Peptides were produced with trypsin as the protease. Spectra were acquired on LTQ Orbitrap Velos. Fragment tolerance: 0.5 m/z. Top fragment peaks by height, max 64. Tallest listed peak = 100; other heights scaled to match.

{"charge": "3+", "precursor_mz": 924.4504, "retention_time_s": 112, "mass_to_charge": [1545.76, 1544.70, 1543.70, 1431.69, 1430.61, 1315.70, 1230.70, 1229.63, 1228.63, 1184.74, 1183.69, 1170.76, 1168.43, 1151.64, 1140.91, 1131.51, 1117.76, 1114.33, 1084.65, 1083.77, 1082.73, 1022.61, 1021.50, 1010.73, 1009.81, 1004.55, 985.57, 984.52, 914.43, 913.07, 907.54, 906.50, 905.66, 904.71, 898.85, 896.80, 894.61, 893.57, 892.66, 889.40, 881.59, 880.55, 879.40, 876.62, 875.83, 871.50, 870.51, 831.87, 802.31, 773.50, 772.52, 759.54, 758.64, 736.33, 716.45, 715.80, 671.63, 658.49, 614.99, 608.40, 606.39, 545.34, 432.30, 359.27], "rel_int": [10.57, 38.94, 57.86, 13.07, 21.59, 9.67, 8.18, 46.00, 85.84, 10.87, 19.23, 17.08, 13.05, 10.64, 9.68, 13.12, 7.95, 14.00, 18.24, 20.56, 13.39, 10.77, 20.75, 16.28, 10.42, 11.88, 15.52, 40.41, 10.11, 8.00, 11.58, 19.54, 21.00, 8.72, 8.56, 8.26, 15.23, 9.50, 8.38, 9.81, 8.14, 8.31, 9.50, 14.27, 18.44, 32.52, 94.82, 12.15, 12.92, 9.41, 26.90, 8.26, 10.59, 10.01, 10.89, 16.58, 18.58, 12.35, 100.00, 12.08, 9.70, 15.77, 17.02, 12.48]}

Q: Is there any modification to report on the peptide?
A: Yes - oxidation on M10.

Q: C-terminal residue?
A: Arginine [R].

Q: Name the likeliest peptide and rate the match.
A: NFQFASNLVM[+15.9949]FDLPFNPDLLEQR (prob. 99%)

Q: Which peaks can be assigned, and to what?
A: y3 432.30, y4 545.34, y7 870.51, y8 984.52, y9 1131.51, y10 1228.63, y10^2 614.99, y11^2 671.63, y13^2 802.31, y14^2 875.83, y18^2 1082.73, y19^2 1117.76, b5 608.40, b9 1021.50, b10 1168.43, b11 1315.70, b12 1430.61, b12^2 715.80, b13 1543.70, b13^2 772.52, b15^2 894.61, b19^2 1114.33, b20^2 1170.76, y5 or b11^2 658.49, y7 isotope 871.50, y8 isotope 985.57, b9 isotope 1022.61, y10 isotope 1229.63, b12 isotope 1431.69, b13 isotope 1544.70

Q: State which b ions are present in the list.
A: b5, b9, b10, b11, b12, b13, b15, b19 and b20.

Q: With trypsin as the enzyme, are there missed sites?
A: No site was missed.